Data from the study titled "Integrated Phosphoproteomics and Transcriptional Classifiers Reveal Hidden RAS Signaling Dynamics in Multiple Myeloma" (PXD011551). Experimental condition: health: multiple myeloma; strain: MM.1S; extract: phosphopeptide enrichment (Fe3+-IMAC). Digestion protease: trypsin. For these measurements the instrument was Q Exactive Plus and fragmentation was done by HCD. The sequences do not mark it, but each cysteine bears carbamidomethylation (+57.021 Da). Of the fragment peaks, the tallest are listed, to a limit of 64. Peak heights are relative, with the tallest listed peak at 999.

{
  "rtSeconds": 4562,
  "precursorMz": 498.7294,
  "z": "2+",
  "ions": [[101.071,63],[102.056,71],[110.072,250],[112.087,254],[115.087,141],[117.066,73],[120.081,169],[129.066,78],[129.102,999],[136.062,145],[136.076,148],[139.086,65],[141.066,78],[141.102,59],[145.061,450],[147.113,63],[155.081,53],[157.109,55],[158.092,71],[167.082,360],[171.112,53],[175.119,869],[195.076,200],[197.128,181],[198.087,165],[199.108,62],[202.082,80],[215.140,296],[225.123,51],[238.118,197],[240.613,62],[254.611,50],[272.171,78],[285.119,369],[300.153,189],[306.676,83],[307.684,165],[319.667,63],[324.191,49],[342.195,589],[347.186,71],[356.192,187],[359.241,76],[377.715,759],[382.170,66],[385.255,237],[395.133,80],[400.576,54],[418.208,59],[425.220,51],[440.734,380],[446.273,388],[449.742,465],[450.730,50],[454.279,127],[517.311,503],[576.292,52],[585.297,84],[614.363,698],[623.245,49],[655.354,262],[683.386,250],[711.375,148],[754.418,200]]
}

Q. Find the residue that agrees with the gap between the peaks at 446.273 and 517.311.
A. The match is alanine (A): gap 71.038, residue mass 71.037.

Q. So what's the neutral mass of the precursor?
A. Taking the proton mass 1.00728 off the m/z and then multiplying by 2 gives 995.444 Da.

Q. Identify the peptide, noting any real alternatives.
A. SGAS[Phospho]PASLAR (prob. 0.99)

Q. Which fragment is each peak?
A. 175.119 is y1+, 377.715 is y8-H3PO4++, 614.363 is y6+, 342.195 is y7-H3PO4++, 517.311 is y5+, 449.742 is precursor-H3PO4++, 145.061 is b2+, 446.273 is y4+, 285.119 is b4-H3PO4+, 112.087 is R-NH3 immonium, 683.386 is y7-H3PO4+, 754.418 is y8-H3PO4+, 198.087 is b3-H2O+, 307.684 is y6++, 129.066 is GA internal, 359.241 is y3+, 117.066 is a2+, 158.092 is y1-NH3+, 382.170 is b5-H3PO4+, 101.071 is GA-CO internal, 157.109 is y1-H2O+

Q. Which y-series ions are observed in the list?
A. y1, y3, y4, y5 and y6.

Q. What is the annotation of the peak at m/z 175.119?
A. What appears at m/z 175.119 is y1+, namely the last residue (R), charge 1+.

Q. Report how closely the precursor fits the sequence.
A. Using the theoretical m/z of 498.7291, one obtains an error of +0.5 ppm.

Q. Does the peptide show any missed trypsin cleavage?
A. No, none.